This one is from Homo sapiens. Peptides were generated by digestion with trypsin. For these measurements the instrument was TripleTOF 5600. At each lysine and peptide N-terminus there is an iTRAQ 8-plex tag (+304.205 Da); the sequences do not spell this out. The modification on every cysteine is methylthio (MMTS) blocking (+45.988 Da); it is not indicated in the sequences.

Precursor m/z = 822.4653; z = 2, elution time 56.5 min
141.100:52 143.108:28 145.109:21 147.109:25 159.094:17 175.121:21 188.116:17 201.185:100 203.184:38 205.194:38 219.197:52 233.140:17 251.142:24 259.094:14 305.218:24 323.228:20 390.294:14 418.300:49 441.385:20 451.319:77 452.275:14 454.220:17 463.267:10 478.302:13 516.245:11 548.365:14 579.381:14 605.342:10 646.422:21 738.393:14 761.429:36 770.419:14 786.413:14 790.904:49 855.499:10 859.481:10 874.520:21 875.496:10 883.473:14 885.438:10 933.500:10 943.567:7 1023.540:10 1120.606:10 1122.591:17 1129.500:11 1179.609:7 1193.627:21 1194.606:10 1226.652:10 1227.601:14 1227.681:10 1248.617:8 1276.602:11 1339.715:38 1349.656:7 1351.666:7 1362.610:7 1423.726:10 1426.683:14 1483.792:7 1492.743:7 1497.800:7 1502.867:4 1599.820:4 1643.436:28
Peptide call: ILDDICVAK
Match confidence: 0.98
Chemical formula: C58[13C]14H126N16[15N]2O20S2; Mass error: -5.3 ppm; Explained intensity: 19%; Backbone bonds with an ion: 5 of 8; Protein's organism: Homo sapiens; Neutral mass: 1642.916 Da; Order not fixed by the main ion series: L2-D4, C6-V7
Interpreted peaks: 451.319 = y1, 770.419 = y4, 1226.652 = y8, 418.300 = b1, 761.429 = b4, 874.520 = b5, 1122.591 = b7, 1193.627 = b8